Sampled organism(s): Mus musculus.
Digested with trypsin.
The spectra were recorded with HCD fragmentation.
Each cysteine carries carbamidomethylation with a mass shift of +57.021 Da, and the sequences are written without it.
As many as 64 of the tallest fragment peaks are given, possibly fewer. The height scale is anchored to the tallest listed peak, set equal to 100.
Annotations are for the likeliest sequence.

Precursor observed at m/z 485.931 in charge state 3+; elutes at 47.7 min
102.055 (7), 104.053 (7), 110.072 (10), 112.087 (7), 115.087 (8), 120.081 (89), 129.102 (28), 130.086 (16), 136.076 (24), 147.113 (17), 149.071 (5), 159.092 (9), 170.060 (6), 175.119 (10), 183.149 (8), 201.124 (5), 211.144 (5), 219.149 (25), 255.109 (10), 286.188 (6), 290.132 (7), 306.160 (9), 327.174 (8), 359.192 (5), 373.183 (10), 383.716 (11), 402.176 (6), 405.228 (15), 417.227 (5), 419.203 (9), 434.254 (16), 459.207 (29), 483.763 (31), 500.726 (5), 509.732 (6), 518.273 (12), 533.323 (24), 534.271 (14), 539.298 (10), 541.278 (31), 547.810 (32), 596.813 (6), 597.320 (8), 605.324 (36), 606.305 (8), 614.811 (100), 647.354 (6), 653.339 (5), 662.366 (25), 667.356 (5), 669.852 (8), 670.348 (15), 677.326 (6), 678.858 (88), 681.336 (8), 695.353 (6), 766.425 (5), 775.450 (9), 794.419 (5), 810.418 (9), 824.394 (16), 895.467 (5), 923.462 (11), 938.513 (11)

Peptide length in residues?
The peptide has 11 residues.

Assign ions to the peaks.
{"147.113": "y(1)+", "434.254": "y(3)+", "533.323": "y(4)+", "662.366": "y(5)+", "775.450": "y(6)+", "938.513": "y(7)+", "547.810": "y(8)++", "605.324": "y(9)++", "678.858": "y(10)++", "518.273": "b(4)+", "681.336": "b(5)+", "794.419": "b(6)+", "923.462": "b(7)+", "129.102": "y(1)-H2O+", "130.086": "y(1)-NH3+", "286.188": "y(2)-NH3+", "417.227": "y(3)-NH3+", "539.298": "y(8)-NH3++", "596.813": "y(9)-NH3++", "669.852": "y(10)-H2O++", "670.348": "y(10)-NH3++", "219.149": "a(2)+", "653.339": "a(5)+", "766.425": "a(6)+", "895.467": "a(7)+", "419.203": "int(FDR)", "102.055": "imm E", "104.053": "imm M", "112.087": "imm R-NH3", "120.081": "imm F", "136.076": "imm Y", "597.320": "y(9)-NH3++ iso1"}

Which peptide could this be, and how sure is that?
1. VFDRYLEVMRK, probability 99%